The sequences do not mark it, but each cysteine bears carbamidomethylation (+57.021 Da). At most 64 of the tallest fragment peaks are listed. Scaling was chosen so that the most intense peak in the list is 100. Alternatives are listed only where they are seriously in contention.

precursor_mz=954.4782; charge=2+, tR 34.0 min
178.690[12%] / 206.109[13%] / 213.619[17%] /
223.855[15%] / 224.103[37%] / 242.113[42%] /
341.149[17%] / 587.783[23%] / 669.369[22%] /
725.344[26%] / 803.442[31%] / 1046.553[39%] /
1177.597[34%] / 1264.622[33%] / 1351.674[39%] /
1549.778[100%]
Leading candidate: ATSVPTSSMGSVTSAQIQR
Estimated confidence: 0.90
Formula: C77H134N24O30S
Calculated mass: 1906.9418 Da
Precursor mass error: +0.0 ppm
Explained intensity: 64%
Bonds covered: 6 of 18
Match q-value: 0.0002
Source protein: acetylornithine transaminase (MMYC01_207938, A0A175W3Z3)
Position in protein: 24-42
Neutral mass: 1906.942 Da
Residues whose order the peaks leave open: A1-V4, P5-T6, G10-V12, T13-R19
Peak identities: 803.442 y7+ | 1046.553 y10+ | 1177.597 y11+ | 1264.622 y12+ | 1351.674 y13+ | 1549.778 y15+ | 242.113 b3-H2O+

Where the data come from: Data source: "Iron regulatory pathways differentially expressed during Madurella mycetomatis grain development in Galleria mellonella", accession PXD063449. In terms of species, the sample is from Madurella mycetomatis. Conditions of this sample: strain: MM55; material: mycelia; treatment: iron limitation; time: 7 days; medium: iron-deplete yeast nitrogen base with glucose and glutamine, pH 6.5; extract: SDS lysate, FASP tryptic digest. Enzyme: trypsin. The instrument in this experiment was Q Exactive; ions were fragmented by HCD.